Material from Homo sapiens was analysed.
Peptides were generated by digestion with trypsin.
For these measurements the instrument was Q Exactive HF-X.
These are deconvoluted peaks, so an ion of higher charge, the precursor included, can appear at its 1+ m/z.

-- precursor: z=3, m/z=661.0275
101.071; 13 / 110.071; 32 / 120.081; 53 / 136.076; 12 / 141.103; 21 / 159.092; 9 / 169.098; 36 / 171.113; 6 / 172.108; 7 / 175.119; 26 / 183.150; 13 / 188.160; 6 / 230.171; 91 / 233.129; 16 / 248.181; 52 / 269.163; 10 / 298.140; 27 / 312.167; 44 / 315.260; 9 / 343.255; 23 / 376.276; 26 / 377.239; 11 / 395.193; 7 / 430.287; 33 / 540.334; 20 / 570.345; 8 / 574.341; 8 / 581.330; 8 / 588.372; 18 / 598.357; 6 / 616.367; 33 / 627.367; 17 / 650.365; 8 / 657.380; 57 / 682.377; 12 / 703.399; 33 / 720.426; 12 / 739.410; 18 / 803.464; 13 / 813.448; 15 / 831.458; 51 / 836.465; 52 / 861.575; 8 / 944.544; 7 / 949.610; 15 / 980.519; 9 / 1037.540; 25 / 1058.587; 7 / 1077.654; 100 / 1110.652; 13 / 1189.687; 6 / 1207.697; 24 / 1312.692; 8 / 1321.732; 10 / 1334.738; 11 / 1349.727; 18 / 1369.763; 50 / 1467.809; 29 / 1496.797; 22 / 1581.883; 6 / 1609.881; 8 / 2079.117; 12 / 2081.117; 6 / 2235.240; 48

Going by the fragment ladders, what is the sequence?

For precursor m/z 661.0275 and charge 3+: neutral mass 1980.061 Da.

y series from the C-terminal end, starting value H2O + H+ (19.018):
y1 175.119: +156.101 = R
y? 739.410: +564.291 = a gap, left open
y? 836.465: +97.055 = P
y? 980.519: +144.054 = a gap (could be G + S, in either order)
y? 1037.540: +57.021 = G
Step from the last y ion to MH+: 943.53 = a gap, left open

The b ladder begins at 1.007 (a proton) and is read from the N-terminus:
b1 343.255: +342.248 = L/I with the terminal +229.16
b2 430.287: +87.032 = S
b3 616.367: +186.080 = W
b4 703.399: +87.032 = S
b5 831.458: +128.059 = Q
b6 944.544: +113.086 = L/I
b? 1058.587: +114.043 = tentatively N, or G + G

Between the cleavages of b 1058.587 and y 980.519, by the precursor mass: 57.03 = G
Between the cleavages of b 1058.587 and y 836.465, by the precursor mass: 87.02 = S

From these steps alone: [TMT6plex]-LSWSQLGGSP[gap 564.291]R. Read L as L or I.

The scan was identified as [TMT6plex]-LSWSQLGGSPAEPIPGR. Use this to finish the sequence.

The gap of 564.291 is AEPIPG, calculated 564.291.
Total: 1980.063 Da calculated, 1980.061 Da from the precursor.

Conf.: 99%
Ion assignments:
175.119	y1
739.410	y7
836.465	y8
980.519	y10
1037.540	y11
343.255	b1
430.287	b2
616.367	b3
703.399	b4
831.458	b5
944.544	b6
1058.587	b8
312.167	y3-NH3
650.365	y6-H2O
598.357	b3-H2O
813.448	b5-H2O
315.260	a1
588.372	a3
803.464	a5
298.140	int(PAE)
395.193	int(PAEP)
101.071	imm Q
159.092	imm W
230.171	cleaved tag